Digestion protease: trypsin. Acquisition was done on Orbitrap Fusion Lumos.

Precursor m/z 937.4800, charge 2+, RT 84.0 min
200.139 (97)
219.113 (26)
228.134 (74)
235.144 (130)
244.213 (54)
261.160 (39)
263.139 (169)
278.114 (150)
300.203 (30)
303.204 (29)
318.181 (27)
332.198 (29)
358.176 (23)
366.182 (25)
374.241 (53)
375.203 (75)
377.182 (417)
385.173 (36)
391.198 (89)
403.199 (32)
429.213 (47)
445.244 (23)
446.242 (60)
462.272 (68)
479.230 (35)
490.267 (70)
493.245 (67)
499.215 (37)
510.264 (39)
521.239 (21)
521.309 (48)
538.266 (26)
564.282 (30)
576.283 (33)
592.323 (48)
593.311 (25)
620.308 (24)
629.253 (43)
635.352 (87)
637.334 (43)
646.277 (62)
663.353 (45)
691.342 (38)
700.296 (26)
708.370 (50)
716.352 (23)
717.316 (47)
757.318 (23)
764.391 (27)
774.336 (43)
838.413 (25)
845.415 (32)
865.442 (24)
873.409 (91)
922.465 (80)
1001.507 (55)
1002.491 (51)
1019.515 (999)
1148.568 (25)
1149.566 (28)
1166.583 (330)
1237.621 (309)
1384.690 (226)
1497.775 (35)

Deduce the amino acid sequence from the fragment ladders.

Precursor m/z = 937.4800, charge = 2+, neutral mass = 1872.945 Da.

The y series is read from the C-terminus and starts from water plus a proton (19.018):
y? 303.204: +284.186 = a gap that may be K + R (this step gives no order)
y? 374.241: +71.037 = A
y? 521.309: +147.068 = F
y? 635.352: +114.043 = N
y? 764.391: +129.039 = E
y? 865.442: +101.051 = T
y? 922.465: +57.023 = G
y? 1019.515: +97.050 = P
y? 1166.583: +147.068 = F
y? 1237.621: +71.038 = A
y? 1384.690: +147.069 = F
y? 1497.775: +113.085 = L/I
From the final y ion to the whole peptide (MH+): 376.18 = a stretch of undetermined residues

b series, N-terminal residue first, counted from a proton (1.007):
b2 263.139: +262.132 = a gap that may be V + Y (this step gives no order)
b3 377.182: +114.043 = N
b4 490.267: +113.085 = L/I
b5 637.334: +147.067 = F
b6 708.370: +71.036 = A

From these steps alone: [262.132 Da]NLFAFPGTENFA[284.186 Da]. L stands for leucine or isoleucine, which have the same mass.

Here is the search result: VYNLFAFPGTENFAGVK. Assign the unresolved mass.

Gap 262.132 -> VY (262.132)
Gap 284.186 -> GVK (284.185)
The peptide's calculated mass is 1872.941 Da.

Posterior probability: 0.99
Assignments:
303.204  y3
374.241  y4
521.309  y5
635.352  y6
764.391  y7
865.442  y8
922.465  y9
1019.515  y10
510.264  y10++
1166.583  y11
1237.621  y12
1384.690  y13
1497.775  y14
263.139  b2
377.182  b3
490.267  b4
637.334  b5
708.370  b6
1001.507  y10-H2O
1002.491  y10-NH3
1148.568  y11-H2O
1149.566  y11-NH3
620.308  b5-NH3
691.342  b6-NH3
838.413  b7-NH3
235.144  a2
462.272  a4
200.139  internal NL-CO
219.113  internal FA
228.134  internal NL
261.160  internal LF
278.114  internal YN
332.198  internal LFA
366.182  internal FAF
375.203  internal NLF
385.173  internal PGTE
391.198  internal YNL
403.199  internal FPGT
446.242  internal NLFA
499.215  internal PGTEN
538.266  internal YNLF